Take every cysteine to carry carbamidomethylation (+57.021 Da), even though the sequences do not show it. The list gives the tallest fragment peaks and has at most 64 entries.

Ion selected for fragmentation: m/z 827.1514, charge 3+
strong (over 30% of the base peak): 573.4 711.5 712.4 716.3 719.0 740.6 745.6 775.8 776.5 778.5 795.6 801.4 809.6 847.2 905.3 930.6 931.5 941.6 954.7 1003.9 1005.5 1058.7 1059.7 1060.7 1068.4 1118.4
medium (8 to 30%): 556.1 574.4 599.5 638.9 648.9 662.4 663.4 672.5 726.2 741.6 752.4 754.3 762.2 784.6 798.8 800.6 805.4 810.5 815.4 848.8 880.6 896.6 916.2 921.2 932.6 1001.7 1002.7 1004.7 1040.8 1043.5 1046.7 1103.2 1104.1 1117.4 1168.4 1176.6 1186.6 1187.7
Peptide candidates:
1) FVVKVVNQELHKGAPYAPLLEK (0.99)
Modified residues: none
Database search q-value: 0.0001
Residues the ladder does not order: F1-V2, V3-K4, N7-E9, P15-A17, P18-K22
Fragment assignments:
573.4: b5+
599.5: y5+
662.4: y12++
672.5: b6+
711.5: b12++
719.0: y13++
775.8: b14++
778.5: y21+++ or b21+++
896.6: b8-H2O+ or b16-H2O++
930.6: y8+
1001.7: y9+
1003.9: y18++
1043.5: b9+
1058.7: y10+
1117.4: y20++
1186.6: y11+

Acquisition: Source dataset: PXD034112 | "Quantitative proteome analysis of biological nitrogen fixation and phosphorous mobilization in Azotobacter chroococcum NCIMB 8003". Sample details: organism: Azotobacter chroococcum; strain: NCIMB 8003; material: cells. The proteins underwent trypsin digestion. Precursors were fragmented using CID; instrument: Orbitrap Fusion. The fragment scans are low resolution (about ±0.5 m/z).